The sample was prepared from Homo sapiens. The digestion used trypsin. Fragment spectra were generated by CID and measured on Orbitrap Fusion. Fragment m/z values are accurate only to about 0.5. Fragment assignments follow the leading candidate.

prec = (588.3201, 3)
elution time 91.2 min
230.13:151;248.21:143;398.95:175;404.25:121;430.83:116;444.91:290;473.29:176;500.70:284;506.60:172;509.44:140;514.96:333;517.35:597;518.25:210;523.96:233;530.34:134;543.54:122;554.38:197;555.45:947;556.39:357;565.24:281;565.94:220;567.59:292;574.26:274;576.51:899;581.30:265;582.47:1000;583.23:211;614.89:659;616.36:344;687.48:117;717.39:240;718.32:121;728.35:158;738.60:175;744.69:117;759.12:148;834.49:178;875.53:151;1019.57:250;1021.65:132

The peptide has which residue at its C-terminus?
Arginine, written R.

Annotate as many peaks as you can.
ion	m/z
y3 +QTR	404.25
y4 +I	517.35
y5 +V	616.36
y6 +T	717.39
y8 +GT	875.53
b3 +(tmt)-HTL	581.30
b4 +F	728.35
b5++ +C(cam)	444.91
b6++ +G	473.29
b7++ +T	523.96
b8++ +T	574.26
b11++ +VIQ	744.69
y9-H2O++	509.44
b7-H2O++	514.96
b8-H2O++	565.24
b9-H2O++	614.89
precursor-H2O+++	582.47
y6 isotope	718.32

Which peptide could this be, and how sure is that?
  (tmt)-HTLFC(cam)GTTVIQTR 0.99

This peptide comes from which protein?
Polyamine-transporting ATPase 13A3 (ATP13A3, Q9H7F0), residues 357 to 369.

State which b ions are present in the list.
b3, b4, b5, b6, b7, b8 and b11.

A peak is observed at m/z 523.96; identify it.
Identity of m/z 523.96: b7++ - the first 7 residues (HTLFCGT), charge 2+.